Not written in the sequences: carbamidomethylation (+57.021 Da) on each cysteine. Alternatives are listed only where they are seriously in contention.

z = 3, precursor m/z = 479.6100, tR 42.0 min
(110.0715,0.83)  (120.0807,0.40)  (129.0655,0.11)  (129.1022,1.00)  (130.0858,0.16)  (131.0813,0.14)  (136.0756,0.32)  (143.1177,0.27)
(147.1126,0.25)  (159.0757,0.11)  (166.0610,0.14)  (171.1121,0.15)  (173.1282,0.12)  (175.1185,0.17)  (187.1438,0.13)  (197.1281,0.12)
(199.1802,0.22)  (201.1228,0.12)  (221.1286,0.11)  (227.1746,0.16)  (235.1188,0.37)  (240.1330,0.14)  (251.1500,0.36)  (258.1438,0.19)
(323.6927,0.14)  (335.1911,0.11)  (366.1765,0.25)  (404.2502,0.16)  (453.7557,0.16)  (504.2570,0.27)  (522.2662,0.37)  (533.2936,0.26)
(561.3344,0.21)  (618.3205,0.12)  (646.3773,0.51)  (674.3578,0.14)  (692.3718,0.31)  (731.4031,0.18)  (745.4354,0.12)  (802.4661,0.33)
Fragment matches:
* 147.1126 = y1
* 404.2502 = y3
* 533.2936 = y4
* 646.3773 = y5
* 323.6927 = y5++
* 802.4661 = y7
* 235.1188 = b2
* 522.2662 = b5
* 692.3718 = b7
* 129.1022 = y1-H2O
* 130.0858 = y1-NH3
* 258.1438 = y2-H2O
* 504.2570 = b5-H2O
* 674.3578 = b7-H2O
* 143.1177 = IG-CO internal
* 171.1121 = IG internal
* 173.1282 = SL-CO internal
* 201.1228 = SL internal
* 110.0715 = imm. H
First choice: HPSLSIGVLEKEK - high, 99%
Modified residues: none
Intensity explained: 61%
Bonds covered: 8 of 12
Organism: Homo sapiens
Residues whose order the peaks leave open: H1-P2, S3-S5, K11-E12

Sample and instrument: The specimen is from Homo sapiens. The protease used was trypsin. MS/MS fragmentation: HCD.